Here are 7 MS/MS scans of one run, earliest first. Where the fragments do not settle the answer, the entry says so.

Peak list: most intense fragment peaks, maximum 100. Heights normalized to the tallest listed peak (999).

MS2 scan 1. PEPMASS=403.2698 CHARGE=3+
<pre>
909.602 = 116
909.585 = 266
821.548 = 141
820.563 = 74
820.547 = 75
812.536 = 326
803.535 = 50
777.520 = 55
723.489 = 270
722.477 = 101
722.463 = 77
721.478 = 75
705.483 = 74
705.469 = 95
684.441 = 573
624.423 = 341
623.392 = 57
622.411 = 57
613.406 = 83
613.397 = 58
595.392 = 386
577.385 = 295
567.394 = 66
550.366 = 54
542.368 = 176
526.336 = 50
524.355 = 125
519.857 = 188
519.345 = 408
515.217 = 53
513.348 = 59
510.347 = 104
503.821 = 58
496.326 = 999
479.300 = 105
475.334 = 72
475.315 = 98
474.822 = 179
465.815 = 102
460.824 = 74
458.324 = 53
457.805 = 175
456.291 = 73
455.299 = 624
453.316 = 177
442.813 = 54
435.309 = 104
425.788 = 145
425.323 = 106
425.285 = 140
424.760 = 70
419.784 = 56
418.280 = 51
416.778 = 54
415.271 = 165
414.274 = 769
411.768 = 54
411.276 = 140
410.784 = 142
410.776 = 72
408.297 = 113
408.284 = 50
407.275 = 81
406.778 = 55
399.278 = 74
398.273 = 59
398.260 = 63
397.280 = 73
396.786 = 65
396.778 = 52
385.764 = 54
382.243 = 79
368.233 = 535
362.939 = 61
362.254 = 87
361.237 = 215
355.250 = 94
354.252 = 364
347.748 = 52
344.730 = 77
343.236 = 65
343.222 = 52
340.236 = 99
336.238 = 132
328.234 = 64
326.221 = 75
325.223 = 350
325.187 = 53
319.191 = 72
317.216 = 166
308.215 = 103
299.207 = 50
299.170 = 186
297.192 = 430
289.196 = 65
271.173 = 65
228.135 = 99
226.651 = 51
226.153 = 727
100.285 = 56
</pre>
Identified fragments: 317.22 -> y3; 414.27 -> y4; 542.37 -> y5; 613.41 -> y6; 684.44 -> y7; 812.54 -> y8; 406.78 -> y8++; 909.59 -> y9; 455.30 -> y9++; 519.35 -> y10++; 299.21 -> b3; 524.36 -> b5; 595.39 -> b6; 510.35 -> b10++; 398.26 -> y8-NH3++; 577.39 -> b6-H2O; 289.20 -> b6-H2O++; 297.19 -> internal PKA; 325.22 -> internal VKP; 354.25 -> internal KPK; 425.29 -> internal KPKA; 453.32 -> internal VKPK; 496.33 -> internal PKAAK
Candidate sequences:
1) AVKPKAAKPKVA (0.99)
Mods: none
Error: +5.2 ppm
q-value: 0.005
Taxon: Mus musculus

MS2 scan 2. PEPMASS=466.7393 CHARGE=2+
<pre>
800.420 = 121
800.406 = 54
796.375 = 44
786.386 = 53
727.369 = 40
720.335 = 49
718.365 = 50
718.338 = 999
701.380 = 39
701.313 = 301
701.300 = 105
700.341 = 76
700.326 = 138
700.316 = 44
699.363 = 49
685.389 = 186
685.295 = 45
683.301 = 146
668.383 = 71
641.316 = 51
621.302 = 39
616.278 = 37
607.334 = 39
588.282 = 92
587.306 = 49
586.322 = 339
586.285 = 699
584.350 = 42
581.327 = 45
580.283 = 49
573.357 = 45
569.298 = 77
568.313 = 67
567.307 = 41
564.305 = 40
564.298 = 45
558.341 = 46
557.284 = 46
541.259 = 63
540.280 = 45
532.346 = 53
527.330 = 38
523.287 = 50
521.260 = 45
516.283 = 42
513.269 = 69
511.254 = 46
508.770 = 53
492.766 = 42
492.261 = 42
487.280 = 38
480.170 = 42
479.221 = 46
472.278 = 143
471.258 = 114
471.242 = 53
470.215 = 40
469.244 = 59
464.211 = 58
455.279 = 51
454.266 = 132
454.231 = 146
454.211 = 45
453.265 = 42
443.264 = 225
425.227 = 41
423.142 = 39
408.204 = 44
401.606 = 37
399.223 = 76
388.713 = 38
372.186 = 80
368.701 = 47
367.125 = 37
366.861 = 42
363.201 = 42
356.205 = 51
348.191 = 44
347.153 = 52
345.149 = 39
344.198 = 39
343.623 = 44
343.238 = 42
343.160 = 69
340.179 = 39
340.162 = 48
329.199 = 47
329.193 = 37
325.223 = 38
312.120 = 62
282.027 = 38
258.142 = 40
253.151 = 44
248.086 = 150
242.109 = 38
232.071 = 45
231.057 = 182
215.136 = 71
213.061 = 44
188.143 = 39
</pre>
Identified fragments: 248.09 -> y2; 347.15 -> y3; 718.34 -> y6; 215.14 -> b2; 343.24 -> b3; 472.28 -> b4; 586.32 -> b5; 685.39 -> b6; 800.42 -> b7; 231.06 -> y2-NH3; 700.33 -> y6-H2O; 701.31 -> y6-NH3; 325.22 -> b3-H2O; 454.27 -> b4-H2O; 568.31 -> b5-H2O; 569.30 -> b5-NH3; 343.16 -> internal ENV; 372.19 -> internal KEN; 471.26 -> internal KENV
Candidate sequences:
1) TIKENVDN (0.95)
Mods: none
Error: +3.2 ppm
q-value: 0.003
Taxon: Mus musculus

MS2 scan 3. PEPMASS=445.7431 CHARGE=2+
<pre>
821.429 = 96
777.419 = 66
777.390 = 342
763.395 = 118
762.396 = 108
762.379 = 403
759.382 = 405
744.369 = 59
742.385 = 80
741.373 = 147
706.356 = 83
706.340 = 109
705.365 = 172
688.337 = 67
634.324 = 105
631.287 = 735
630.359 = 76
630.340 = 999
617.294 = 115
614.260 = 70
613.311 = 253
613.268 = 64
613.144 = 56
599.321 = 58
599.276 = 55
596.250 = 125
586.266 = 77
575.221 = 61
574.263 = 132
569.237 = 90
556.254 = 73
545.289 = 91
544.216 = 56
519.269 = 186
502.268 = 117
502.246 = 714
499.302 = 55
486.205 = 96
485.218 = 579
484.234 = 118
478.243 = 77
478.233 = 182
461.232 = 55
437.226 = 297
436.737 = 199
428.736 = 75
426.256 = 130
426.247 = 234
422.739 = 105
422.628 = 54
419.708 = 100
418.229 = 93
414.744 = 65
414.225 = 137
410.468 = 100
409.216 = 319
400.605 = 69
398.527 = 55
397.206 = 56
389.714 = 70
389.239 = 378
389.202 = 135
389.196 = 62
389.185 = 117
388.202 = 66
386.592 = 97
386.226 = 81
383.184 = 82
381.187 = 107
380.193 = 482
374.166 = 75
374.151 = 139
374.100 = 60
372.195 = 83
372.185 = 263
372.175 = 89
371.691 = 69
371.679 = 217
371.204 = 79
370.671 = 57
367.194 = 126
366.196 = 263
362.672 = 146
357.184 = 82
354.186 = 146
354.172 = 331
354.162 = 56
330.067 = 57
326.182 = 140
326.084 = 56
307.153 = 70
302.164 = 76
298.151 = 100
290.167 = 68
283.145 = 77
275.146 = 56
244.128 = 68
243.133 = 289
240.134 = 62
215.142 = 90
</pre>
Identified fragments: 389.24 -> y3; 634.32 -> y5; 705.37 -> y6; 762.38 -> y7; 371.20 -> b4; 502.25 -> b5; 630.34 -> b6; 759.38 -> b7; 380.19 -> b7++; 243.13 -> y2-H2O; 502.27 -> y4-H2O; 617.29 -> y5-NH3; 688.34 -> y6-NH3; 744.37 -> y7-H2O; 240.13 -> b3-NH3; 484.23 -> b5-H2O; 485.22 -> b5-NH3; 613.31 -> b6-NH3; 741.37 -> b7-H2O; 371.68 -> b7-NH3++; 436.74 -> precursor-H2O++; 437.23 -> precursor-NH3++; 374.15 -> internal GANM; 389.19 -> internal MKE
Candidate sequences:
1) KGANMKEI (0.98)
Mods: none
Error: +2.8 ppm
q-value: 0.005
Taxon: Mus musculus

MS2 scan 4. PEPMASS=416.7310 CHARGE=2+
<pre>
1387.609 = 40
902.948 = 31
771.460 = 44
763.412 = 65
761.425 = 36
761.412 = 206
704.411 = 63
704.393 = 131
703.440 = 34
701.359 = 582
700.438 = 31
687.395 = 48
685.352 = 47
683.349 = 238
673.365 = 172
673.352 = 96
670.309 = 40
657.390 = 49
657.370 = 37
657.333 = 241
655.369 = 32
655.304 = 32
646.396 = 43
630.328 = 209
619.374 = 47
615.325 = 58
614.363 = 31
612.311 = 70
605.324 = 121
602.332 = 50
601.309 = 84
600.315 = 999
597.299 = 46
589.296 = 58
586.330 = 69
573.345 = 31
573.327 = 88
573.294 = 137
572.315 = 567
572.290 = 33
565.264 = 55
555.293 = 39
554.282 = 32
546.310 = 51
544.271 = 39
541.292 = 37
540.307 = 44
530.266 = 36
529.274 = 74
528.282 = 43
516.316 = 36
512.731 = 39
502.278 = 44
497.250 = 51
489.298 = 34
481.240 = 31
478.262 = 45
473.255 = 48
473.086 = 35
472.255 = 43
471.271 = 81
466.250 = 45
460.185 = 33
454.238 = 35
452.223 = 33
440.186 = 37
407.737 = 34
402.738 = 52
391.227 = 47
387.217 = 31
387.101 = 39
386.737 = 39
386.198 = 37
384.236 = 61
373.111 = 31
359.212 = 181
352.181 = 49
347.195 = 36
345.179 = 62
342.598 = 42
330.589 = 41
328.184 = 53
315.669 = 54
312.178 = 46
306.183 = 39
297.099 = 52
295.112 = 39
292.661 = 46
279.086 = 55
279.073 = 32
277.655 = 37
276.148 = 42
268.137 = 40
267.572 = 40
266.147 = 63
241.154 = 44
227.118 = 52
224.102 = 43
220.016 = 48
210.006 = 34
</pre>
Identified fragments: 605.32 -> y5; 704.39 -> y6; 761.41 -> y7; 384.24 -> b4; 471.27 -> b5; 600.32 -> b6; 701.36 -> b7; 454.24 -> b5-NH3; 683.35 -> b7-H2O; 572.32 -> a6; 673.37 -> a7; 472.26 -> internal VRSE
Candidate sequences:
1) AGVRSETI (0.99)
Mods: none
Error: +2.9 ppm
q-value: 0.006
Taxon: Mus musculus

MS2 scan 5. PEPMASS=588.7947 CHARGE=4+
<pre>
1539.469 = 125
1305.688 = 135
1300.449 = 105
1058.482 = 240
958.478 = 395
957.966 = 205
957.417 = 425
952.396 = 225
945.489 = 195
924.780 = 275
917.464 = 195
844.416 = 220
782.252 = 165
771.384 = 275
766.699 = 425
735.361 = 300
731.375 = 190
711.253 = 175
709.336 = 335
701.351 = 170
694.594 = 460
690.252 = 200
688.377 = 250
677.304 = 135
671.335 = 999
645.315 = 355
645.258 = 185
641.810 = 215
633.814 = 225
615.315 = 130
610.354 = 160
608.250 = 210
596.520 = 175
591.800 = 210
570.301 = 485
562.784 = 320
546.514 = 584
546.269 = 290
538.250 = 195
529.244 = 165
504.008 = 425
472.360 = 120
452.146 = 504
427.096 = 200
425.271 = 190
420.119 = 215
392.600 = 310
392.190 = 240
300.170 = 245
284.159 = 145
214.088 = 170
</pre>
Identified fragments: nothing assigned
Candidate sequences: unassigned

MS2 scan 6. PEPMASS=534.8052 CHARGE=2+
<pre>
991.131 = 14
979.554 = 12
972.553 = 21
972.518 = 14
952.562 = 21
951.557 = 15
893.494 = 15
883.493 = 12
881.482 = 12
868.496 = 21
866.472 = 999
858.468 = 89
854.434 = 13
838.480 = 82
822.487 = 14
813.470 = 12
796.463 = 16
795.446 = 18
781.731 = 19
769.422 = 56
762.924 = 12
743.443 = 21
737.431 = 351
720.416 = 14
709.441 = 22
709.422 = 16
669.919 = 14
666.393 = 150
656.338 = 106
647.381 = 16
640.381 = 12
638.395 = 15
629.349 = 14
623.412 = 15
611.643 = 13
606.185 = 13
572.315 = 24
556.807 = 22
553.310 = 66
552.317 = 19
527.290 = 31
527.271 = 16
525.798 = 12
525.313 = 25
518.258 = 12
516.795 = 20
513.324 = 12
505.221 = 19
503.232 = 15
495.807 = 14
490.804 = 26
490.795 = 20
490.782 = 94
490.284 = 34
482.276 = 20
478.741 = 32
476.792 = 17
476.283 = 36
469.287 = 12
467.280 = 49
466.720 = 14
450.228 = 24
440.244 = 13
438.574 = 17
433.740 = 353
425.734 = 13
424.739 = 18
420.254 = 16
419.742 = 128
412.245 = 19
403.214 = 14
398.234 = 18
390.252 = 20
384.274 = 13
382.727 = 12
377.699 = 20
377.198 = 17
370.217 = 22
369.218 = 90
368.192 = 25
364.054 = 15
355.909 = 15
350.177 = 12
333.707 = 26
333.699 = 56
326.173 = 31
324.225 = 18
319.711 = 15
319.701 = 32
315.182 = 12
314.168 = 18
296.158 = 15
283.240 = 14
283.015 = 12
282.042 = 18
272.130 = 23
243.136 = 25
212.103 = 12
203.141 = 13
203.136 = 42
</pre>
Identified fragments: 203.14 -> y2; 403.21 -> y4; 743.44 -> y7; 858.47 -> y8; 326.17 -> b3; 482.28 -> b4; 553.31 -> b5; 666.39 -> b6; 333.70 -> b6++; 737.43 -> b7; 369.22 -> b7++; 866.47 -> b8; 433.74 -> b8++; 979.55 -> b9; 490.28 -> b9++; 314.17 -> y3-H2O; 720.42 -> b7-NH3; 424.74 -> b8-H2O++; 525.31 -> a5; 638.40 -> a6; 838.48 -> a8; 951.56 -> a9; 525.80 -> precursor-H2O++; 243.14 -> internal EL
Candidate sequences:
1) PLDRALAELA (0.95)
Mods: none
Error: -1.6 ppm
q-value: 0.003

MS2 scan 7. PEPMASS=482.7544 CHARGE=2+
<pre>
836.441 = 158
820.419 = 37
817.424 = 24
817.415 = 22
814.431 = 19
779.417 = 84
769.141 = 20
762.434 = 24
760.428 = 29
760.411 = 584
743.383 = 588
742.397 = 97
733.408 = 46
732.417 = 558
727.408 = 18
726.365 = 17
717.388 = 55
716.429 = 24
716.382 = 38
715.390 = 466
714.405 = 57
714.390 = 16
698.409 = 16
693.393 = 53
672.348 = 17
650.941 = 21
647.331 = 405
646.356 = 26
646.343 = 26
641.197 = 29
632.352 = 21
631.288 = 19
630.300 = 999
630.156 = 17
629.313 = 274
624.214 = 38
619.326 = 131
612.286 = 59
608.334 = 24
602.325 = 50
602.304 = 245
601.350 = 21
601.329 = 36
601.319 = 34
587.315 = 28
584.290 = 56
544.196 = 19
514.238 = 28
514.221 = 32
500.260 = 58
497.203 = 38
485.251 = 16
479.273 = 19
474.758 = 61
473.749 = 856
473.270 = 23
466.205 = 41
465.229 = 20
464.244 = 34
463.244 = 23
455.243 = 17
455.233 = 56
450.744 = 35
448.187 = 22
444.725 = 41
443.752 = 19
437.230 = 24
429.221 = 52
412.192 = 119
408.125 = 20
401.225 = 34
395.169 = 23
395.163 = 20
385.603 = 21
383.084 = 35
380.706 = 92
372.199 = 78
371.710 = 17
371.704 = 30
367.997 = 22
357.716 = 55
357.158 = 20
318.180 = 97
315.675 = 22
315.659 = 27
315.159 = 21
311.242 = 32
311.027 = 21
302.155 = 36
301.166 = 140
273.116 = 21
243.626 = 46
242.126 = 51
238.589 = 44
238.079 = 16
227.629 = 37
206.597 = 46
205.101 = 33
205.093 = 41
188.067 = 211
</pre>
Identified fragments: 205.10 -> y1; 318.18 -> y2; 779.42 -> y6; 836.44 -> y7; 273.12 -> b3; 429.22 -> b4; 500.26 -> b5; 647.33 -> b6; 760.41 -> b7; 380.71 -> b7++; 412.19 -> b4-NH3; 206.60 -> b4-NH3++; 629.31 -> b6-H2O; 630.30 -> b6-NH3; 315.16 -> b6-H2O++; 315.66 -> b6-NH3++; 742.40 -> b7-H2O; 743.38 -> b7-NH3; 371.70 -> b7-H2O++; 372.20 -> b7-NH3++; 401.23 -> a4; 732.42 -> a7; 473.75 -> precursor-H2O++
Candidate sequences:
1) QGSRAFLW (0.95)
Mods: none
Error: +1.7 ppm
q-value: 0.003
Taxon: Mus musculus

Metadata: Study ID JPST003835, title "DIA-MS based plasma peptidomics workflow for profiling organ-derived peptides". Species sampled: Mus musculus. Recorded for this sample: material: plasma; extract: endogenous peptide extract. The peptides were measured without protease digestion. Instrument = timsTOF HT.